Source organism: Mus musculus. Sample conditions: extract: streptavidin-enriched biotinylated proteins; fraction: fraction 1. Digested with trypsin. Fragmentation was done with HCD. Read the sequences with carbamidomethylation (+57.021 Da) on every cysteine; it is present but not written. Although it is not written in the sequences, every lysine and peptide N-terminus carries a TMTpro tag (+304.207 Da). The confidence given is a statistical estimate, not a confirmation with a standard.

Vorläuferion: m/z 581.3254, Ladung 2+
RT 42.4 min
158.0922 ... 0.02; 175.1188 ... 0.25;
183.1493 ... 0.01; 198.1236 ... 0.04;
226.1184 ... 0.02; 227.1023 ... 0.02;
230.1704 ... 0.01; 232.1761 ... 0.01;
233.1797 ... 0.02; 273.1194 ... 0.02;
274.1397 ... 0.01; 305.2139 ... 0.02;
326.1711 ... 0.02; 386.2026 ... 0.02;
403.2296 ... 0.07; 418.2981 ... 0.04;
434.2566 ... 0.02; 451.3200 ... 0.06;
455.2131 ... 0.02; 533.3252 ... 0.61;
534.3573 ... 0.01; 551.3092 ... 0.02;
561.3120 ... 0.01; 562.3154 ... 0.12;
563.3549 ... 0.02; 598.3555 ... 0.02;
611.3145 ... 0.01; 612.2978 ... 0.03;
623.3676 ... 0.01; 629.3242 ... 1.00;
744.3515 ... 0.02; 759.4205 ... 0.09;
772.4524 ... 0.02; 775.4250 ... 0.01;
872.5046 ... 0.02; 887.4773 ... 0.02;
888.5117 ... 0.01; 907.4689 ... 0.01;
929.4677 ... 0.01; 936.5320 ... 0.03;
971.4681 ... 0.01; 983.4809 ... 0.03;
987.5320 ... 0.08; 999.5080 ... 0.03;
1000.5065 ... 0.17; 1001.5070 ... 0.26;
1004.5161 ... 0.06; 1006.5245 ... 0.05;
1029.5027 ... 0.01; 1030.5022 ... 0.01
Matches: {"LDPELDR": "very high, 98%"}
Chemical formula: C44[13C]7H85N11[15N]2O17 | Precursor error: +0.0 ppm | Intensity explained: 66% | Backbone bonds with an ion: 5 of 6 | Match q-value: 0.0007 | Precursor neutral mass: 1160.636 Da | Stretches of unproven order: P3-E4
Marked peaks: y5 629.3242, b2 533.3252, y1 175.1188, b4 759.4205, b6 987.5320, y3 403.2296, b1 418.2981, y5-NH3 612.2978, y2-NH3 273.1194, b5 872.5046, internal PE 227.1023, whole tag 305.2139, y1-NH3 158.0922, internal DPEL 455.2131, y6 744.3515, y3-NH3 386.2026, y5-H2O 611.3145